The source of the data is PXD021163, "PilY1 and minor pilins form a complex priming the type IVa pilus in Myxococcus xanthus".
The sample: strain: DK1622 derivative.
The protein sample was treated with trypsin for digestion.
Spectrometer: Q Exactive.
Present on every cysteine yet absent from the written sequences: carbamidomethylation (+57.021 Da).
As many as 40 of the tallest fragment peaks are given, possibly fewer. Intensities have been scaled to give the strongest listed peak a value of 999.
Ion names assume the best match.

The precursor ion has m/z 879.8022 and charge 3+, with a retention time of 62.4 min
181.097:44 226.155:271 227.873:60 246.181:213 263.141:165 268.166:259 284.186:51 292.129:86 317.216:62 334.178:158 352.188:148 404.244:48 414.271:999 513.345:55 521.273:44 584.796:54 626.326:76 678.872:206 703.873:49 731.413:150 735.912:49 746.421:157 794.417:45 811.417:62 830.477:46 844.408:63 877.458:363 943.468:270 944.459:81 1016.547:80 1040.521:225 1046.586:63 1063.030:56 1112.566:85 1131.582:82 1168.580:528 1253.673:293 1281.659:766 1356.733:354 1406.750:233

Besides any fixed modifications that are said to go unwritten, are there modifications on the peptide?
Negative.

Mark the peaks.
226.16 = int. PK | 246.18 = y2 | 268.17 = int. VPA | 292.13 = int. YQ | 317.22 = y3 | 414.27 = y4 | 513.35 = y5 | 584.80 = b9 2+ | 626.33 = int. PKDWV | 678.87 = y12 2+ | 731.41 = y7 | 746.42 = b6 | 811.42 = b13 2+ | 830.48 = y8 | 877.46 = b7 | 1016.55 = y9 | 1040.52 = b8 | 1063.03 = b17 2+ | 1112.57 = b18 2+ | 1131.58 = y10 | 1168.58 = b9 | 1253.67 = a10 | 1281.66 = b10 | 1356.73 = y12

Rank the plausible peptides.
  LREVTFMYQLPKDWVSMVPAVK 0.99

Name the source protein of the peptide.
TonB-dependent receptor (MXAN_4746, Q1D365), residues 880 to 901.

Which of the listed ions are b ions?
b6, b7, b8, b9, b10, b13, b17 and b18.

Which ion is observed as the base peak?
m/z 414.271 is y4: the last 4 residues (PAVK), charge 1+.

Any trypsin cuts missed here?
2 found, after R2 and K12.